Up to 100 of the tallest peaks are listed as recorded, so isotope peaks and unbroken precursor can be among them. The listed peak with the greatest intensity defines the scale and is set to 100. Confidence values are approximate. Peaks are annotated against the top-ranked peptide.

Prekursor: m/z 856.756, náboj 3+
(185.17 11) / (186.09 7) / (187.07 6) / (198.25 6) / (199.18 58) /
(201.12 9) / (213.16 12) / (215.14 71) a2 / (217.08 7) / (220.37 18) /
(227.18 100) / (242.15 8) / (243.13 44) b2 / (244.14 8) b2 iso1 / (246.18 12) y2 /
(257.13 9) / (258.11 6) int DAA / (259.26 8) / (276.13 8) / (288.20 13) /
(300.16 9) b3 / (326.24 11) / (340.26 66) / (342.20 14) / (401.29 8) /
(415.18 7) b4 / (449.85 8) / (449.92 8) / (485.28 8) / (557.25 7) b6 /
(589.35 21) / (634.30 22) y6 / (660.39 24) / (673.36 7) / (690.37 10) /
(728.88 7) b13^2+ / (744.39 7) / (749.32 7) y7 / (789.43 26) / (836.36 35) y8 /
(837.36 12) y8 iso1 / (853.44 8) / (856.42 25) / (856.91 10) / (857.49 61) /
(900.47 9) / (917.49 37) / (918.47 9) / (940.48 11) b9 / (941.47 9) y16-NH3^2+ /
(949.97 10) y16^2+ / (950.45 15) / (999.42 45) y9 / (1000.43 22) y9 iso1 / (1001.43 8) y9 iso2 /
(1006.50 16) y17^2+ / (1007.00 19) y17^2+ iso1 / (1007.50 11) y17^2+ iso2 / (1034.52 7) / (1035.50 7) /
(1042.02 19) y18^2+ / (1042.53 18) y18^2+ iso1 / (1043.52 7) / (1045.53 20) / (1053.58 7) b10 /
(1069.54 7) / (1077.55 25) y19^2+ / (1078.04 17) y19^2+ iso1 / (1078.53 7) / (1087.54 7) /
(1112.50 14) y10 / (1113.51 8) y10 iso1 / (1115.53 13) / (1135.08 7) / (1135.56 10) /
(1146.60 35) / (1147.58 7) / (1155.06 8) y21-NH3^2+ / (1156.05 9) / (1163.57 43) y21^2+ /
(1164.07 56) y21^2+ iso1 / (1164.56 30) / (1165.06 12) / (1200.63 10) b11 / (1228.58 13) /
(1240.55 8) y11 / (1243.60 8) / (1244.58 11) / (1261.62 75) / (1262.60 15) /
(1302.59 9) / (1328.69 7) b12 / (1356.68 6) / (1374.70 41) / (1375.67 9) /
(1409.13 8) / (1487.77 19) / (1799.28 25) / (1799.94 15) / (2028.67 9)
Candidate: LEGDAALNRLFQQIYSDGSDEVK, 0.99
Mods: none; Molecular formula: C111H174N30O40; Calculated mass: 2567.2504 Da; Bonds covered: 16 of 22; Source protein: Protein SGT1 homolog (SUGT1, Q9Y2Z0); Location: 303-325; Species: Homo sapiens; Stretches of unproven order: L1-E2, N8-R9, G18-E21, V22-K23

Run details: Origin (species): Homo sapiens. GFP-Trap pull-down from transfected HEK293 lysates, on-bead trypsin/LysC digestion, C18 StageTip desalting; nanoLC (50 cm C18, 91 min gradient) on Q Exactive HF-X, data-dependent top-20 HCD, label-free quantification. Experimental condition: strain: HEK293; material: cell lysate; extract: GFP-Trap affinity pull-down. Protein digestion was performed with trypsin. Instrument: Q Exactive HF-X; fragmentation: HCD.